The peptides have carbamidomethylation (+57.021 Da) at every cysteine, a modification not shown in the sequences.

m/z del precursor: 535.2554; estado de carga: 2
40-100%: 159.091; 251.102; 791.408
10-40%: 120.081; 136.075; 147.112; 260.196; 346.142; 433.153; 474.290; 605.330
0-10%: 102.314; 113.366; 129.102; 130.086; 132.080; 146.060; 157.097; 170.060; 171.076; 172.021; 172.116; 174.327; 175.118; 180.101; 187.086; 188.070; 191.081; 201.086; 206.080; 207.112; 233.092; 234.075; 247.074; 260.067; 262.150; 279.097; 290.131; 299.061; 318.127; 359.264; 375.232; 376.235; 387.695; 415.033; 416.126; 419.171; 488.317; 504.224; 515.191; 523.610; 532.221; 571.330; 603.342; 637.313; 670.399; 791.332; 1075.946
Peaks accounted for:
y1: 147.112
y2: 260.196
y3: 359.264
y4: 474.290
y5: 605.330
y6: 791.408
b2: 279.097
y1-H2O: 129.102
y1-NH3: 130.086
y6-NH3++: 387.695
a2: 251.102
int. MD: 247.074
int. WM-CO: 290.131
int. WM: 318.127
int. MDV: 346.142
int. WMD: 433.153
int. WMDV: 532.221
immonium Y: 136.075
immonium W: 159.091
Best hit: DYWMDVLK
Certainty: 99%
Alternatives: none found
Modified residues: none
Molecular formula: C50H72N10O14S
Bond coverage: 6 of 7
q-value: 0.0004
Neutral mass: 1068.496 Da
Residues the ladder does not order: D1-Y2

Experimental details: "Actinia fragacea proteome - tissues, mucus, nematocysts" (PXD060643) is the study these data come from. Species of origin: Actinia fragacea. The sample: material: nematocysts; extract: SDT buffer protein extract, trypsin digest. The digesting enzyme was trypsin. Acquired on Q Exactive HF.